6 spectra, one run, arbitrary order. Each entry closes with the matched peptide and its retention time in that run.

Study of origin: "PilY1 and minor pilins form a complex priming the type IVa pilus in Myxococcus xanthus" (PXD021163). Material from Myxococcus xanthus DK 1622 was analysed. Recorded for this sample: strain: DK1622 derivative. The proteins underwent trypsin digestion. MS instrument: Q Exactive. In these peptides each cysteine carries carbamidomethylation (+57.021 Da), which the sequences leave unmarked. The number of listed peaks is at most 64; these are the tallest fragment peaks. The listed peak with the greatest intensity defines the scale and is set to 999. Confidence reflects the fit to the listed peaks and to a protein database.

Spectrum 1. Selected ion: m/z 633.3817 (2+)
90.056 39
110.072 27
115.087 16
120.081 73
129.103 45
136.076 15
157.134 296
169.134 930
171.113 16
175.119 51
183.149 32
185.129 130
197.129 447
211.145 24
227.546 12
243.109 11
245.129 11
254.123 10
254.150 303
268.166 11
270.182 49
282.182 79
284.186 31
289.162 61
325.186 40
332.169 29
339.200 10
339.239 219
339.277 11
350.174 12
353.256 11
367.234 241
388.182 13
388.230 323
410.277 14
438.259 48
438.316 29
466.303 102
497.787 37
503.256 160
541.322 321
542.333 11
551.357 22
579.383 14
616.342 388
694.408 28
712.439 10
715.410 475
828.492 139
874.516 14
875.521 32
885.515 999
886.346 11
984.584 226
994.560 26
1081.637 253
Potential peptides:
1. ALPVGLVIDVGGR (secure)
Assigned peaks: 175.12 [y1] | 289.16 [y3] | 388.23 [y4] | 503.26 [y5] | 616.34 [y6] | 715.41 [y7] | 828.49 [y8] | 885.52 [y9] | 984.58 [y10] | 1081.64 [y11] | 541.32 [y11^2] | 185.13 [b2] | 282.18 [b3] | 551.36 [b6] | 157.13 [a2] | 169.13 [int PV-CO] | 171.11 [int GL] | 183.15 [int LP-CO] | 197.13 [int PV] | 211.15 [int LP] | 254.15 [int PVG] | 270.18 [int VGL] | 367.23 [int LPVG] | 466.30 [int PVGLV] | 579.38 [int PVGLVI]
Elution time: 53.0 minutes

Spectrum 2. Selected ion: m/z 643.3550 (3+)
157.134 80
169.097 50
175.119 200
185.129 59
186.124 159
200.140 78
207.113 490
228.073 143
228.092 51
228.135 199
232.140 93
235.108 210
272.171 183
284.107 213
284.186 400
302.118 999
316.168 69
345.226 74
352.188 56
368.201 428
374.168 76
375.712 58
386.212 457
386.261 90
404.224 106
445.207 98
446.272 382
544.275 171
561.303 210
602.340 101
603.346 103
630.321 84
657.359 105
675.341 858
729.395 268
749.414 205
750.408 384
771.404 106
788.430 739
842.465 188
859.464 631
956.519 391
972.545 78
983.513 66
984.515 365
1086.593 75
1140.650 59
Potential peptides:
1. GKPFAEVINIAINDTLGR (probable)
Assigned peaks: 175.12 [y1] | 232.14 [y2] | 345.23 [y3] | 446.27 [y4] | 561.30 [y5] | 675.34 [y6] | 788.43 [y7] | 859.46 [y8] | 972.55 [y9] | 1086.59 [y10] | 186.12 [b2] | 630.32 [b6] | 729.40 [b7] | 842.47 [b8] | 956.52 [b9] | 1140.65 [b11] | 544.28 [y5-NH3] | 771.40 [y7-NH3] | 169.10 [b2-NH3] | 207.11 [b4-NH3^2] | 157.13 [int IA-CO] | 185.13 [int IA] | 200.14 [int IN-CO] | 228.14 [int IN] | 316.17 [int PFA] | 445.21 [int PFAE] | 657.36 [int PFAEVI]
Elution time: 62.0 minutes

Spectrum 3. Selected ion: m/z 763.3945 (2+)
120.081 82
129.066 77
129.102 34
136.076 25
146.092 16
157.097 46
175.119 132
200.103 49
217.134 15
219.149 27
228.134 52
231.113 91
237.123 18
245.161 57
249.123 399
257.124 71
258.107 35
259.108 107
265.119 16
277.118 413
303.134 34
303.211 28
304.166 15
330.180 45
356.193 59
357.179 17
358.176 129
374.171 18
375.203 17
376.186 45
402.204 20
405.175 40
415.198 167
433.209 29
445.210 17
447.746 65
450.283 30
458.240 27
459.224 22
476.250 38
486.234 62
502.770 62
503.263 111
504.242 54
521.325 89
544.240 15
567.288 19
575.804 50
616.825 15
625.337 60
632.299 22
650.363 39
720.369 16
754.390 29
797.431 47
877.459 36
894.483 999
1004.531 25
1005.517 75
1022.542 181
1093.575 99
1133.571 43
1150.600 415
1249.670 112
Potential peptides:
1. EFVGAQPFEAFKR (secure)
Assigned peaks: 175.12 [y1] | 303.21 [y2] | 450.28 [y3] | 521.33 [y4] | 650.36 [y5] | 797.43 [y6] | 894.48 [y7] | 447.75 [y7^2] | 1022.54 [y8] | 1093.58 [y9] | 1150.60 [y10] | 575.80 [y10^2] | 1249.67 [y11] | 625.34 [y11^2] | 277.12 [b2] | 376.19 [b3] | 433.21 [b4] | 504.24 [b5] | 632.30 [b6] | 877.46 [y7-NH3] | 1004.53 [y8-H2O] | 1005.52 [y8-NH3] | 502.77 [y8-H2O^2] | 503.26 [y8-NH3^2] | 1133.57 [y10-NH3] | 567.29 [y10-NH3^2] | 616.83 [y11-NH3^2] | 259.11 [b2-H2O] | 358.18 [b3-H2O] | 415.20 [b4-H2O] | 486.23 [b5-H2O] | 249.12 [a2] | 476.25 [a5] | 754.39 [prec-H2O^2] | 129.07 [int GA] | 129.10 [int VG-CO] | 157.10 [int VG] | 200.10 [int AQ] | 228.13 [int VGA] | 257.12 [int GAQ] | 304.17 [int FVG] | 356.19 [int VGAQ] | 374.17 [int PFE] | 375.20 [int FVGA] | 445.21 [int PFEA] | 720.37 [int PFEAFK] | 120.08 [imm. F]
Elution time: 38.7 minutes

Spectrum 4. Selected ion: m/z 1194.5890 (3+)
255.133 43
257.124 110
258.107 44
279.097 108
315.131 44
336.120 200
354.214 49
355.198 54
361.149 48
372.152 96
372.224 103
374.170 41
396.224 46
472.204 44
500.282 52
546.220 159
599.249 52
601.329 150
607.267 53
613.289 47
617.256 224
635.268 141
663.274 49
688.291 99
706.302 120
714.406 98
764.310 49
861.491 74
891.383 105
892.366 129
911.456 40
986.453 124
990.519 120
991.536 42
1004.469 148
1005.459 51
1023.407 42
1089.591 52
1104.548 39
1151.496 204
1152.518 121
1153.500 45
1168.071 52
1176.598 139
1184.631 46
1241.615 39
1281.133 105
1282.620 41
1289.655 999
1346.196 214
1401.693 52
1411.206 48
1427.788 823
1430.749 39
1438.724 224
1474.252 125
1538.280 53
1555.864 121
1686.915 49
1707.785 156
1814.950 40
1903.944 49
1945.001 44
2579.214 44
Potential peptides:
1. EVYDGAAGQLPEGSTYEQMKPQIVEFLTQQPK (secure)
Assigned peaks: 372.22 [y3] | 500.28 [y4] | 601.33 [y5] | 714.41 [y6] | 861.49 [y7] | 990.52 [y8] | 1089.59 [y9] | 1427.79 [y12] | 1555.86 [y13] | 1686.92 [y14] | 1176.60 [y20^2] | 1289.66 [y22^2] | 1346.20 [y23^2] | 1438.72 [y25^2] | 1474.25 [y26^2] | 1538.28 [y28^2] | 635.27 [b6] | 706.30 [b7] | 891.38 [b9] | 1004.47 [b10] | 354.21 [y3-H2O] | 355.20 [y3-NH3] | 1168.07 [y20-NH3^2] | 1281.13 [y22-NH3^2] | 1401.69 [y24-NH3^2] | 374.17 [b3-H2O] | 546.22 [b5-H2O] | 617.26 [b6-H2O] | 688.29 [b7-H2O] | 986.45 [b10-H2O] | 607.27 [a6] | 257.12 [int QQ] | 258.11 [int EQ] | 279.10 [int YD] | 315.13 [int DGAA] | 336.12 [int YDG] | 396.22 [int GQLP] | 472.20 [int PEGST]
Elution time: 56.0 minutes

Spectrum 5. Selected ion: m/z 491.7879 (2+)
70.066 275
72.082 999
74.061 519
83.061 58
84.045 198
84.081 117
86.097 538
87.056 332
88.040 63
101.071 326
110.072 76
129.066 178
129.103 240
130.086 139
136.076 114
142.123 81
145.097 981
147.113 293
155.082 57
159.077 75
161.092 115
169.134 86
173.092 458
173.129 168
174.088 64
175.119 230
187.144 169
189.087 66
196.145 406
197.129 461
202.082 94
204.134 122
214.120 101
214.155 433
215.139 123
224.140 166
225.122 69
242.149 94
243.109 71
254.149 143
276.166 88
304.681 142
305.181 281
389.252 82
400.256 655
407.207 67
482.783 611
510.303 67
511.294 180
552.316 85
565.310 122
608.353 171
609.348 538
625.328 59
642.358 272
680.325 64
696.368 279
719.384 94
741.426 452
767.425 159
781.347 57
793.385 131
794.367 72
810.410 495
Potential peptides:
1. QIVNQPGVK (secure)
Assigned peaks: 147.11 [y1] | 400.26 [y4] | 642.36 [y6] | 741.43 [y7] | 242.15 [b2] | 129.10 [y1-H2O] | 130.09 [y1-NH3] | 625.33 [y6-NH3] | 224.14 [b2-H2O] | 225.12 [b2-NH3] | 565.31 [b5-H2O] | 719.38 [b7-H2O] | 101.07 [a1] | 214.16 [a2] | 482.78 [prec-H2O^2] | 254.15 [int PGV] | 70.07 [imm. P] | 72.08 [imm. V] | 84.05 [imm. Q-NH3] | 84.08 [imm. K-NH3] | 86.10 [imm. L/I] | 87.06 [imm. N]
Likely also present: TANSGYLTR [z=2] - 173.09 [b2] | 175.12 [y1] | 276.17 [y2] | 389.25 [y3] | 552.32 [y4] | 696.37 [y6] | 810.41 [y7]
Elution time: 11.3 minutes

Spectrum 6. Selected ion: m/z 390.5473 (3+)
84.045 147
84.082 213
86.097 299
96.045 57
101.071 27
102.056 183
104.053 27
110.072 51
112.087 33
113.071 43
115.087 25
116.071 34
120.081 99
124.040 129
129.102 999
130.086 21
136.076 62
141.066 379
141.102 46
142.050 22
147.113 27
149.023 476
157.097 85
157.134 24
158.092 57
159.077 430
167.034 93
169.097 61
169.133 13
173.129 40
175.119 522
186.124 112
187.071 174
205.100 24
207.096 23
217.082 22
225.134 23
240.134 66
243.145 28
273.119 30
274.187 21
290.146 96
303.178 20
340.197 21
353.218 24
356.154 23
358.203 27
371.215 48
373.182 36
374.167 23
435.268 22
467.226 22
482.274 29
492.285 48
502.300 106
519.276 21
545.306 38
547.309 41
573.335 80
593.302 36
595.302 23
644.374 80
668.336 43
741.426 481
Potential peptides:
1. GEGGKPAALVDR (secure)
Assigned peaks: 175.12 [y1] | 290.15 [y2] | 502.30 [y4] | 573.34 [y5] | 644.37 [y6] | 741.43 [y7] | 371.22 [y7^2] | 435.27 [y8^2] | 492.29 [y10^2] | 187.07 [b2] | 668.34 [b8] | 158.09 [y1-NH3] | 273.12 [y2-NH3] | 159.08 [a2] | 240.13 [int PAA] | 243.15 [int GGK] | 340.20 [int GGKP] | 353.22 [int PAAL] | 84.05 [imm. E-H2O] | 84.08 [imm. K-NH3] | 86.10 [imm. L/I] | 102.06 [imm. E] | 112.09 [imm. R-NH3]
Elution time: 10.1 minutes